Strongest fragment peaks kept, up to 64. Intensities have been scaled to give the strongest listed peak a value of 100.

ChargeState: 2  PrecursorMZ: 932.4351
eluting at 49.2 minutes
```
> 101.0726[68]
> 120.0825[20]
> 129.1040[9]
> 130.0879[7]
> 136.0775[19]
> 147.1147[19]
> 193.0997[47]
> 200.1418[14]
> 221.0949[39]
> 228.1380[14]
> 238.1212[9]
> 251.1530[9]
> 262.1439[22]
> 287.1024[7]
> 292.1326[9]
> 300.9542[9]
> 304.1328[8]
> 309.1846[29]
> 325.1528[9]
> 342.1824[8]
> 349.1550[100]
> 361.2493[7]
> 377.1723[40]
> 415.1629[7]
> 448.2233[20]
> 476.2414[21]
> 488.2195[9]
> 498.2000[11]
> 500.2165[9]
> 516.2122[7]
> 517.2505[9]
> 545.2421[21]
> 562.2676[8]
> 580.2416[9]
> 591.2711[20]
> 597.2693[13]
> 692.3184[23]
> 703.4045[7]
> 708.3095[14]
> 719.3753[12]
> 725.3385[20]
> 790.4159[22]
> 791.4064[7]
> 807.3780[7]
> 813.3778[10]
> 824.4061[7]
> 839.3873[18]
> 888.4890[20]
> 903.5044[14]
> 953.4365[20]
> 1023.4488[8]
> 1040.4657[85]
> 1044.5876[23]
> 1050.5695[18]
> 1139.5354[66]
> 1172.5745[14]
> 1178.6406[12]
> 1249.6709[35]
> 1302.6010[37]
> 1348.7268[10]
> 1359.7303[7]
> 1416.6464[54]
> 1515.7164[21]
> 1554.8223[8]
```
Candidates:
#1 GYQVNYVSNFTDVDDK, 99%
Mods: none
Precursor mass error: +12.5 ppm
Cleavages seen: 14 of 15
Neutral mass: 1862.856 Da
Residues the ladder does not order: G1-Y2
Marked peaks: 101.0726 -> Q immonium, 120.0825 -> F immonium, 129.1040 -> y1-H2O, 130.0879 -> y1-NH3, 136.0775 -> Y immonium, 147.1147 -> y1, 193.0997 -> a2, 200.1418 -> internal QV-CO, 221.0949 -> b2, 228.1380 -> internal QV, 262.1439 -> y2, 292.1326 -> internal YQ, 342.1824 -> internal QVN, 349.1550 -> b3, 377.1723 -> y3, 448.2233 -> b4, 476.2414 -> y4, 545.2421 -> b5-NH3, 562.2676 -> b5, 591.2711 -> y5, 692.3184 -> y6, 708.3095 -> b6-NH3, 725.3385 -> b6, 807.3780 -> b7-NH3, 824.4061 -> b7, 839.3873 -> y7, 953.4365 -> y8, 1023.4488 -> y9-NH3, 1040.4657 -> y9, 1139.5354 -> y10, 1302.6010 -> y11, 1416.6464 -> y12, 1515.7164 -> y13
Probable co-eluting peptide: NGDQTVAQFIASQNGSVK, charge 2, m/z 932.48; its peaks: 287.1024 -> b3, 415.1629 -> b4, 516.2122 -> b5, 719.3753 -> y7, 790.4159 -> y8, 903.5044 -> y9, 1050.5695 -> y10, 1249.6709 -> y12

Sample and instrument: Sample details: material: bacterial cells; medium: meat simulation medium; time: exponential growth phase. Cleavage enzyme: trypsin. Mass spectrometer Q Exactive HF-X, fragmentation HCD.